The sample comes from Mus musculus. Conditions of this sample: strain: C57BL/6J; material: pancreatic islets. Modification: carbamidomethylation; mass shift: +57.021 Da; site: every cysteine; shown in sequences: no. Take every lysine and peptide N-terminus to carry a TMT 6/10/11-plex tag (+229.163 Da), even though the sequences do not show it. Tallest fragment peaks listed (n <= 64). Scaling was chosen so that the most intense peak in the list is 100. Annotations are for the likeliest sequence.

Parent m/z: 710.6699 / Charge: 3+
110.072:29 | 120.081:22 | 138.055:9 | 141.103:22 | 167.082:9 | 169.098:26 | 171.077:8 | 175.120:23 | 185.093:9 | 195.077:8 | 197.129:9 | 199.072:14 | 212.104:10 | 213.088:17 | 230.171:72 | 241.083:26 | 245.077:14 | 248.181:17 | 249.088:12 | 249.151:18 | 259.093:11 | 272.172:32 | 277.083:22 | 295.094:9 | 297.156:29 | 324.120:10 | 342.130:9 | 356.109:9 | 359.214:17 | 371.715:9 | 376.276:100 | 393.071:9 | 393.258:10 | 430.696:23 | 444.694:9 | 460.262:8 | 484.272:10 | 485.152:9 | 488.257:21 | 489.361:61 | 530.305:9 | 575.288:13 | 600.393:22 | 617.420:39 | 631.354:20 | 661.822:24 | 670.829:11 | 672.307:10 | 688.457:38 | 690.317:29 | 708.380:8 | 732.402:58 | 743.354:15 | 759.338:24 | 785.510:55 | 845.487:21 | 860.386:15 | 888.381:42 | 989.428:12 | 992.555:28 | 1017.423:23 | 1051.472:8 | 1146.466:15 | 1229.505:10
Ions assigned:
376.276 y1 +K
489.361 y2 +I
617.420 y3 +Q
688.457 y4 +A
785.510 y5 +P
393.258 y5++
359.214 b1 +E
488.257 b2 +E
575.288 b3 +S
690.317 b4 +D
600.393 y3-NH3
672.307 b4-H2O
759.338 b5-H3PO4
888.381 b6-H3PO4
1017.423 b7-H3PO4
1146.466 b8-H3PO4
460.262 a2
297.156 PAQ internal
230.171 tag ion
Peptide: EESDS(ph)EEETPAQIK
Reliability: very strong, 98%
Close rivals: none
Chemical formula: C80[13C]8H143N18[15N]2O38P | Error: +2.8 ppm | Matched intensity: 47% | Protein match: Treacle protein (Tcof1, O08784) | Protein's organism: Mus musculus | Measured neutral mass: 2128.988 Da | Residues the ladder does not order: S5-T9